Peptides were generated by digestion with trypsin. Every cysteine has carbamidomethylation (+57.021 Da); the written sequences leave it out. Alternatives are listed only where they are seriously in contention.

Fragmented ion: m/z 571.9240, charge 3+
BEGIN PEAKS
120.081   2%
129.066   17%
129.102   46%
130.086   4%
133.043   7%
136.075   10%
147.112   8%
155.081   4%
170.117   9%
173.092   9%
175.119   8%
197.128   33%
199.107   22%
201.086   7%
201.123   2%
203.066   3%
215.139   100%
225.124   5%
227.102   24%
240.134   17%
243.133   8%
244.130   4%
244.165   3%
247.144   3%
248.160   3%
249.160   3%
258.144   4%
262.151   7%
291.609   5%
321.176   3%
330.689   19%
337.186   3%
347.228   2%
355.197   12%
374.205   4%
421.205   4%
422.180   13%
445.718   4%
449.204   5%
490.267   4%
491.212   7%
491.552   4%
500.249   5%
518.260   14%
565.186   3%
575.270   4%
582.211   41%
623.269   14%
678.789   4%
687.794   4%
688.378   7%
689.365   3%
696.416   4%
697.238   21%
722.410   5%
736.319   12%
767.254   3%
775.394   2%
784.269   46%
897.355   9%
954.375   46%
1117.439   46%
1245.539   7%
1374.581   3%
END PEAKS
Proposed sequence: EIPEKYGLSDCCSR - 99%
Mods: only the fixed ones
Chemical formula: C70H112N20O26S2
Error: +0.2 ppm
Backbone bonds with an ion: 12 of 13
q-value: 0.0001
Marked peaks: {"imm(C(cam))": 133.043, "imm(Y)": 136.075, "y1": 175.119, "int(PE-CO)": 199.107, "int(LS)": 201.123, "int(SD)": 203.066, "a2": 215.139, "b2-H2O": 225.124, "int(PE)": 227.102, "int(EK-H2O)": 240.134, "b2": 243.133, "int(EK)": 258.144, "y2": 262.151, "y4 2+": 291.609, "int(PEK-H2O)": 337.186, "int(PEK)": 355.197, "int(EKY)": 421.205, "y3": 422.180, "y12 3+": 491.212, "int(PEKY)": 518.260, "y4-NH3": 565.186, "y4": 582.211, "y10 2+": 623.269, "y11-H2O 2+": 678.789, "y11 2+": 687.794, "y5": 697.238, "y12 2+": 736.319, "y6": 784.269, "y7": 897.355, "y8": 954.375, "y9": 1117.439, "y10": 1245.539, "y11": 1374.581}